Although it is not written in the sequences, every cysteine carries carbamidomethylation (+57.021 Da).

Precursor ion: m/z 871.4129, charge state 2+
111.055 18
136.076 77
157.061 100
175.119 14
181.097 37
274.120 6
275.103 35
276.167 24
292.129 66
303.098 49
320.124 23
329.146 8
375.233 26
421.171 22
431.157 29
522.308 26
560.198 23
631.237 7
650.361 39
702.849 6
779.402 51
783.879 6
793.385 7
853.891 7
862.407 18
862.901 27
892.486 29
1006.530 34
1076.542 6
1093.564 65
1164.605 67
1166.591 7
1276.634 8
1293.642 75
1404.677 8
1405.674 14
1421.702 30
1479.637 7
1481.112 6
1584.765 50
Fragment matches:
- 175.119: y(1)
- 276.167: y(2)
- 375.233: y(3)
- 522.308: y(4)
- 650.361: y(5)
- 779.402: y(6)
- 892.486: y(7)
- 1006.530: y(8)
- 1093.564: y(9)
- 1164.605: y(10)
- 1293.642: y(11)
- 1421.702: y(12)
- 1584.765: y(13)
- 1076.542: y(9)-NH3
- 1404.677: y(12)-NH3
- 783.879: y(13)-H2O++
- 303.098: b(2)-H2O
- 431.157: b(3)-H2O
- 560.198: b(4)-H2O
- 631.237: b(5)-H2O
- 421.171: a(3)
- 862.407: precursor-H2O++
- 292.129: internal-YQ
- 329.146: internal-QEA
- 136.076: Imm-Y
- 862.901: precursor-H2O++ isotope
Top hit: (+42.01)-DYQEASNLEQFVTR
Match confidence: fairly high
Could also be: n/a
Chemical formula: C75H112N20O28
Calculated mass: 1740.7955 Da
Explained intensity: 76%
Source protein: N-terminal EF-hand calcium-binding protein 1 (NECAB1, Q8N987)
Position in protein: 120-133
Protein's organism: Homo sapiens
Measured neutral mass: 1740.811 Da

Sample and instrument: The sample was sourced from Homo sapiens. Cleaved with trypsin. Fragmentation was carried out by HCD.